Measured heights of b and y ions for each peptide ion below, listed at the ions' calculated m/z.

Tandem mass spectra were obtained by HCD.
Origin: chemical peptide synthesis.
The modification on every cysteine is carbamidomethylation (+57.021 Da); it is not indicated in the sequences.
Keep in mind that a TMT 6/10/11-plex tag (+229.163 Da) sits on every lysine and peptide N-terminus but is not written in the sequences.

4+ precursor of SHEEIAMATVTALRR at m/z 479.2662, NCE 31
175.119 14 y1
227.634 17 b2 2+
292.156 41 b3 2+
308.698 3 y5 2+
317.202 6 b1
356.677 99 b4 2+
358.232 3 y6 2+
408.756 10 y7 2+
413.219 22 b5 2+
444.275 33 y8 2+
448.737 20 b6 2+
454.261 39 b2
509.795 48 y9 2+
514.258 3 b7 2+
515.341 2 y4
533.287 1 y14 3+
545.313 100 y10 2+
549.776 3 b8 2+
583.304 8 b3
601.856 38 y11 2+
616.389 4 y5
666.377 18 y12 2+
712.346 16 b4
715.457 1 y6
730.898 5 y13 2+
825.430 1 b5
887.542 1 y8
896.468 1 b6

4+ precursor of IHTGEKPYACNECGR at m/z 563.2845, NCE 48
175.119 21 y1
232.140 19 y2
240.660 38 b2 2+
291.184 13 b3 2+
319.695 21 b4 2+
343.254 100 b1
375.566 16 b6 3+
384.216 16 b5 2+
392.171 31 y3
407.917 3 b7 3+
480.313 48 b2
521.214 18 y4
562.845 27 b6 2+
581.361 6 b3
635.257 20 y5
638.382 8 b4
692.903 5 b8 2+
767.425 10 b5
795.287 16 y6
866.324 15 y7
1029.388 8 y8
1126.440 6 y9

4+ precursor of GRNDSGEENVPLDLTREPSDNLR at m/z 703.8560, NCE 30
175.119 38 y1
336.685 100 b4 2+
402.246 62 y3
473.233 25 b7 2+
537.754 25 b8 2+
594.776 88 b9 2+
600.820 88 y10 2+
644.310 62 b10 2+
763.402 62 y13 2+
804.393 12 b20 3+
806.892 50 b13 2+
842.744 25 y22 3+
1071.027 12 y19 2+